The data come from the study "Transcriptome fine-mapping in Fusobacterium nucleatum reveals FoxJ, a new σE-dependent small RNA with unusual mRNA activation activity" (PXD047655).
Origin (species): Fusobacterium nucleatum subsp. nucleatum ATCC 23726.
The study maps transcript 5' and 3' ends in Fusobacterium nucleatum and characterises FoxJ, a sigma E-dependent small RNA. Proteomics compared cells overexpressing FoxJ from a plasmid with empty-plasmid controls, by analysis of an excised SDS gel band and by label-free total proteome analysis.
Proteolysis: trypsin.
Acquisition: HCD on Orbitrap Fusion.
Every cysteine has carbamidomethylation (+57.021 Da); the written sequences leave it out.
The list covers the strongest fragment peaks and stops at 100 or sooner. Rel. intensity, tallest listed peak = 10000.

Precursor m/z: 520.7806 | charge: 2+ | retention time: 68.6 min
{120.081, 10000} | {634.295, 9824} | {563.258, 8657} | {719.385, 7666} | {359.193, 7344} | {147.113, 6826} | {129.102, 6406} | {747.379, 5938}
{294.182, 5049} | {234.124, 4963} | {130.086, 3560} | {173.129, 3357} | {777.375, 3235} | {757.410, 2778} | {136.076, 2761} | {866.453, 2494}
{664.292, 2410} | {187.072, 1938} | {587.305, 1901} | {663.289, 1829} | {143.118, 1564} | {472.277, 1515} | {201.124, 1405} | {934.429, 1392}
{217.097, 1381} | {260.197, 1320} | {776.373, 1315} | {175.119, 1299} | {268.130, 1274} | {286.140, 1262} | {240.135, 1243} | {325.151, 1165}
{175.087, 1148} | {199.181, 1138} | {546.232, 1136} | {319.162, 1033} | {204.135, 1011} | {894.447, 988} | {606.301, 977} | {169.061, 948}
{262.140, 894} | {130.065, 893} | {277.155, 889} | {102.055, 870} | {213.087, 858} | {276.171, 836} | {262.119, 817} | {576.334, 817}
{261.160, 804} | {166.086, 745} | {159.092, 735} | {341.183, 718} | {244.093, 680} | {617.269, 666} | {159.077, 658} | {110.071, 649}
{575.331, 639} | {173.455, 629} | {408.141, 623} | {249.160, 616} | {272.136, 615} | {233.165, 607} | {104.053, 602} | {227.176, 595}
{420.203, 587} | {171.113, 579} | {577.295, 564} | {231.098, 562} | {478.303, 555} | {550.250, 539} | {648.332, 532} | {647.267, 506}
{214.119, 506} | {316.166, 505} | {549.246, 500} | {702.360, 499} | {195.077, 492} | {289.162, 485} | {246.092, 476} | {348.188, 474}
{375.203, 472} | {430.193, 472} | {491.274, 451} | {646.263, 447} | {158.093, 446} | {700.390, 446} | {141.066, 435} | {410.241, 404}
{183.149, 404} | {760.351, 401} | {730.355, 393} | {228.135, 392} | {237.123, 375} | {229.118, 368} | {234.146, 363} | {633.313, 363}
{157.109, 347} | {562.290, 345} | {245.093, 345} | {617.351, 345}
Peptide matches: {"RGFSN[Deamidated]AIFK": "highly likely, 95%"}
PTMs: deamidation on N5
Elemental formula: C48H73N13O13
Calculated monoisotopic mass: 1039.5451 Da
Protein: Large ribosomal subunit protein uL15 (rplO, Q8RIH5)
Species: Fusobacterium nucleatum
Peak annotations: imm(F) (120.081); b6 (634.295); b5 (563.258); a7 (719.385); y1 (147.113); y1-H2O (129.102); b7 (747.379); y2 (294.182); y1-NH3 (130.086); a8 (866.453); b5-NH3 (546.232); b8 (894.447); a6 (606.301); y2-NH3 (277.155); y2-H2O (276.171); b6-NH3 (617.269); y4 (478.303); b7-NH3 (730.355)